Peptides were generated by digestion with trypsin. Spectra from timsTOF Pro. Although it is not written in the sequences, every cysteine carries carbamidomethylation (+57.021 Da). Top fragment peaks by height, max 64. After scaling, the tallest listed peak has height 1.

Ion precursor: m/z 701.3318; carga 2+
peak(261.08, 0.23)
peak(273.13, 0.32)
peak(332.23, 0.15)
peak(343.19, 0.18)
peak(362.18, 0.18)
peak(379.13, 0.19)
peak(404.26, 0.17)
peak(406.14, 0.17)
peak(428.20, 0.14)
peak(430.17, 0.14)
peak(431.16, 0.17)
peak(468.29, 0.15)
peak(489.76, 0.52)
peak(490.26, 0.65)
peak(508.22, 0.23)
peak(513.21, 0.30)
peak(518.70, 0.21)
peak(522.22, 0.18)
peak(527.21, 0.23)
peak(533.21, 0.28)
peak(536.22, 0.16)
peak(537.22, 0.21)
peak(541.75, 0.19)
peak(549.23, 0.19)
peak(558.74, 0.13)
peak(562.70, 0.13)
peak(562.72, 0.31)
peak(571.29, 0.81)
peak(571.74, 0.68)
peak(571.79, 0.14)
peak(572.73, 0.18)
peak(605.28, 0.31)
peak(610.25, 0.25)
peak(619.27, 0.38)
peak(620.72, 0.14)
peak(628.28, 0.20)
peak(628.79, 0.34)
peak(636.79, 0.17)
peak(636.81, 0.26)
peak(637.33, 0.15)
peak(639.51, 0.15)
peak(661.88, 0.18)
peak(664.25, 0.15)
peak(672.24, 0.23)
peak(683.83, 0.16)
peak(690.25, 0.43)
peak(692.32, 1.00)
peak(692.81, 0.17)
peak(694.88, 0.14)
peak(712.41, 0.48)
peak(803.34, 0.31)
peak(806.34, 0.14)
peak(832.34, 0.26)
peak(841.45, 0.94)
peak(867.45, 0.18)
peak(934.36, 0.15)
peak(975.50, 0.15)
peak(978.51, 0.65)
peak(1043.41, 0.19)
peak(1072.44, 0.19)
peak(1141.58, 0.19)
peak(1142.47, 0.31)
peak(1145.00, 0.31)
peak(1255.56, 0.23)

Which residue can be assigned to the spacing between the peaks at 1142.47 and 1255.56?
The separation is 113.09, consistent with leucine or isoleucine (L/I) at residue mass 113.08.

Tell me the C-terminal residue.
Lysine (K).

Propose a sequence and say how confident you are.
  EMYHEIMHALK 99%

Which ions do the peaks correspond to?
y4 468.29; y6 712.41; y7 841.45; y8 978.51; y8++ 489.76; y9 1141.58; y9++ 571.29; y10++ 636.81; b5 690.25; b6 803.34; b7 934.36; b8++ 536.22; b9 1142.47; b9++ 571.74; b10 1255.56; b10++ 628.28; b3-H2O 406.14; b5-H2O 672.24; b8-H2O++ 527.21; b9-H2O++ 562.72; b10-H2O++ 619.27; prec-H2O++ 692.32; prec-NH3++ 692.81; internal-YHE 430.17

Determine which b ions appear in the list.
b5, b6, b7, b8, b9 and b10.